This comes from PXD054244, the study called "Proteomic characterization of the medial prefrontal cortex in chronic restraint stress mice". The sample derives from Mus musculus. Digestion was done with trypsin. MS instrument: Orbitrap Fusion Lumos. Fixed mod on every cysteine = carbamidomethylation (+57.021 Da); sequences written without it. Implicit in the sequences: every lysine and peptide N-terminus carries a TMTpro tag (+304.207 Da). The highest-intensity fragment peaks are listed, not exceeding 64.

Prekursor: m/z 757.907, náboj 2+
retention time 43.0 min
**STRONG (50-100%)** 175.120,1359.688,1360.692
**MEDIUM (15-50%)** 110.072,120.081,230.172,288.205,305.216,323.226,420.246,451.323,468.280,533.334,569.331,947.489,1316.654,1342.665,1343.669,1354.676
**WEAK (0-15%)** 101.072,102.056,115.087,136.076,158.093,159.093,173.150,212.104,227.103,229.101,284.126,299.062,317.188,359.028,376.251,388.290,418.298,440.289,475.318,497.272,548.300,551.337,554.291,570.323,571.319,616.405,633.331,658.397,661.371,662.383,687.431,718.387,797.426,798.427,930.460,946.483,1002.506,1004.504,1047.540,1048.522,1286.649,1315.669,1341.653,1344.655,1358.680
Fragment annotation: 102.06 is E immonium; 120.08 is F immonium; 136.08 is Y immonium; 158.09 is y1-17; 175.12 is y1; 284.13 is GPE internal; 288.21 is y2; 305.22 is cleaved tag; 440.29 is a1; 468.28 is b1; 497.27 is y4-17; 554.29 is y5-17; 569.33 is b2; 571.32 is y5; 718.39 is y6; 797.43 is b4; 946.48 is y8; 1047.54 is y9
Ranked matches: {"YTPMFGPEIR": 0.99}
Mods: only the fixed ones | Formula: C64[13C]7H108N14[15N]2O18S | Share of listed intensity explained: 28% | Source protein: Sphingomyelin phosphodiesterase 4 (Smpd4, Q6ZPR5) | Protein positions: 538-547 | Taxon: Mus musculus | Neutral mass: 1513.799 Da | Order not fixed by the main ion series: P3-M4, G6-E8